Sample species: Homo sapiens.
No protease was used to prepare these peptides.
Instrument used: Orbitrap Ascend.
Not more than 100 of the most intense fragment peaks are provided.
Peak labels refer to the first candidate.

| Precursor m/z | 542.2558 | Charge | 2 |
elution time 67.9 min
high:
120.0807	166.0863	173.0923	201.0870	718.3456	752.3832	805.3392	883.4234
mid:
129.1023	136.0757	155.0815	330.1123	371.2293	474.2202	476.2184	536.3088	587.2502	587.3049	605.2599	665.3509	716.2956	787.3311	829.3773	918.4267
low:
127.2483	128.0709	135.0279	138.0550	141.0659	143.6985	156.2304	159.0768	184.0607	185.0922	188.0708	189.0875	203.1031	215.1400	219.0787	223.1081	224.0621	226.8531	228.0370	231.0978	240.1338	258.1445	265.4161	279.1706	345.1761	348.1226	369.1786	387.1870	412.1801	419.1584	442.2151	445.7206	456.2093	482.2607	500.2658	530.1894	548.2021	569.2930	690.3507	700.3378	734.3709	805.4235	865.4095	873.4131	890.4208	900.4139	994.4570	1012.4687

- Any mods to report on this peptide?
  None to report.

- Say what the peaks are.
  120.08 is F immonium; 166.09 is y1; 173.09 is a2; 201.09 is b2; 219.08 is int(MS); 240.13 is int(EK-H2O); 258.14 is int(EK); 279.17 is y2; 330.11 is int(EMS-H2O); 345.18 is int(SEK); 348.12 is int(EMS); 369.18 is int(EKE-H2O); 371.23 is int(KEL); 387.19 is int(EKE); 419.16 is b4; 442.22 is y7 2+; 474.22 is int(SEKE); 476.22 is int(MSEK); 530.19 is b5-H2O; 536.31 is y4; 548.20 is b5; 665.35 is y5; 734.37 is y6-H2O; 752.38 is y6; 787.33 is b7-H2O; 805.34 is b7; 865.41 is y7-H2O; 883.42 is y7; 900.41 is b8-H2O; 918.43 is b8; 994.46 is y8-H2O; 1012.47 is y8

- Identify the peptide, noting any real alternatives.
  AEMSEKELF
Est. probability: 0.99